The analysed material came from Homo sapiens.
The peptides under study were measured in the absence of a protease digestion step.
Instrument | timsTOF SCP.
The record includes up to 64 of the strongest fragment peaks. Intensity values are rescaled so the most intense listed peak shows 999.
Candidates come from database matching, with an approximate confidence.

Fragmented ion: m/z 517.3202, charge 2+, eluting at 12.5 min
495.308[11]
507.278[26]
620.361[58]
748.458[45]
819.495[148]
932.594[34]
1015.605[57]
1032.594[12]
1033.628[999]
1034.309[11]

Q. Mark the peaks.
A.
precursor: 1033.628
y8: 819.495
y6: 620.361
y7: 748.458
y5: 507.278

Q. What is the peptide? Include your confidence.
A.
1) TLAKITTSAK, probability 99%

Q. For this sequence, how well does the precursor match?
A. Calculation gives m/z 517.3162, hence an error of +7.7 ppm.